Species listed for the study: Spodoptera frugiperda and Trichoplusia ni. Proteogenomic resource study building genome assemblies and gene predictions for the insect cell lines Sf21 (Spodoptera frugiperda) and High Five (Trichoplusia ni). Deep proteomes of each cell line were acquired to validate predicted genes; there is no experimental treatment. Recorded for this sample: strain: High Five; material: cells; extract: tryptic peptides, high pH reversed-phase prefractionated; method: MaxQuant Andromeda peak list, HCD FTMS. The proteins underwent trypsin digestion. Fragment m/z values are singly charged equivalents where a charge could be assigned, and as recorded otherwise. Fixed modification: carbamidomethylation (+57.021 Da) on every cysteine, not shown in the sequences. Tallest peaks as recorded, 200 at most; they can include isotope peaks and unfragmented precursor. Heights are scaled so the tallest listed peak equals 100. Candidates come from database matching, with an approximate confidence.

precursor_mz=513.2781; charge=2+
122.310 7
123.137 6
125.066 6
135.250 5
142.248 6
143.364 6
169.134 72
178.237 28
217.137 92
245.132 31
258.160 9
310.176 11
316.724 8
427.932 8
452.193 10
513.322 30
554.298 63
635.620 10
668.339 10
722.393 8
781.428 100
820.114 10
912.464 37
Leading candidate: LMLNPFYK
Probability: 99%
Modified residues: none
Molecular formula: C50H76N10O11S
Theoretical neutral mass: 1024.5416 Da
Explained intensity: 60%
Organism: Spodoptera frugiperda
Annotated peaks:
217.14	a2
245.13	b2
310.18	y2
554.30	y4
668.34	y5
781.43	y6
912.46	y7